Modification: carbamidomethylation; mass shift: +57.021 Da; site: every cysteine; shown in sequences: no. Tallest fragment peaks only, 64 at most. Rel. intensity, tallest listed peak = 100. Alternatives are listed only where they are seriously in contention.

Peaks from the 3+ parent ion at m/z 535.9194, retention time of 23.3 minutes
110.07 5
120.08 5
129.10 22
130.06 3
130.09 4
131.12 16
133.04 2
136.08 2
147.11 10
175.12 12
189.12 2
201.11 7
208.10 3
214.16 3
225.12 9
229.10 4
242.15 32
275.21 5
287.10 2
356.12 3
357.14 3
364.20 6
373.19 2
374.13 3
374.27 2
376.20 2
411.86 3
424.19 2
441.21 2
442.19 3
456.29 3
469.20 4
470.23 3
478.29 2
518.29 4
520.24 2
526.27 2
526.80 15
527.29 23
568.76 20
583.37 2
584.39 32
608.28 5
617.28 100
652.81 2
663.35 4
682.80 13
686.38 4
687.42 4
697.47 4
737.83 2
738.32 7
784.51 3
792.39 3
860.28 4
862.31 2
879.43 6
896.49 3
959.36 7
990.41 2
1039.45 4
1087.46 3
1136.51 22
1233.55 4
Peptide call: LQMPPCSECEVKK
Match confidence: 99%
Modified residues: only the fixed ones | Formula: C66H112N18O22S3 | Explained intensity: 60% | Precursor neutral mass: 1604.736 Da | Residues the ladder does not order: L1-Q2, C9-E10
Peak identities: y1-H2O+ = 129.10, y1-NH3+ = 130.09, immonium C(cam) = 133.04, y1+ = 147.11, int(MP-CO) = 201.11, a2+ = 214.16, b2-NH3+ = 225.12, int(MP) = 229.10, b2+ = 242.15, y2+ = 275.21, b3+ = 373.19, y3+ = 374.27, y10+++ = 411.86, y8++ = 520.24, y9++ = 568.76, y10-H2O++ = 608.28, y10++ = 617.28, y5+ = 663.35, y11++ = 682.80, y12-H2O++ = 737.83, y12-NH3++ = 738.32, y6+ = 792.39, y7+ = 879.43, y8+ = 1039.45, y9+ = 1136.51, y10+ = 1233.55

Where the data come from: Recorded for this sample: run type: standard. Fragmentation method: HCD. The sample consists of synthetic peptides.